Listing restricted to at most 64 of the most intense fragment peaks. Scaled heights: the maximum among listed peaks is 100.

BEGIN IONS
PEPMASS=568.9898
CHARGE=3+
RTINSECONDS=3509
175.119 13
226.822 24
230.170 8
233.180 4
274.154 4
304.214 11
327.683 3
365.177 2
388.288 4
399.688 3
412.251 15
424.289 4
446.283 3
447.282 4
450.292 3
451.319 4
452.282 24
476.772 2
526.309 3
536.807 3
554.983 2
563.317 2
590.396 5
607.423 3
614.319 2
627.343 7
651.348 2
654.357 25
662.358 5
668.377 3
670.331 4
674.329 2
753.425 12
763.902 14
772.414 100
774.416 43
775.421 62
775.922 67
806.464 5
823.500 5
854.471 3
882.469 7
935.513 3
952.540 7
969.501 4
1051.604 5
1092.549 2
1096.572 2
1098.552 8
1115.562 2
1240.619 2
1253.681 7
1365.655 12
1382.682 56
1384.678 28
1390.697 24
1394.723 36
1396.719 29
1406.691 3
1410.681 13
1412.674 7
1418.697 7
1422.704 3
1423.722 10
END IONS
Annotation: y1 (175.12), y2++ (304.21), y4++ (412.25), a1 (424.29), b1 (452.28), y5++ (476.77), y6++ (526.31), p-NH3+++ (563.32), y2-NH3 (590.40), y2 (607.42), y7++ (627.34), b2 (654.36), b3 (753.43), y4-NH3 (806.46), y4 (823.50), a4 (854.47), b4 (882.47), y5-NH3 (935.51), y5 (952.54), b5 (969.50), y6 (1051.60), b6 (1098.55), y7 (1253.68)
Peptide call: (+304.21)-FW(+15.99)VESEK(+304.21)R 0.90
Modified residues: a TMTpro tag on the N-terminus, oxidation on W2 and a TMTpro tag on K7
Theoretical neutral mass: 1703.9492 Da
Share of listed intensity explained: 23%
Bonds covered: 7 of 7
Precursor neutral mass: 1703.948 Da
Residues whose order the peaks leave open: none

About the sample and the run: Digestion was done with trypsin. Measurements were performed with Orbitrap Fusion Lumos as the instrument.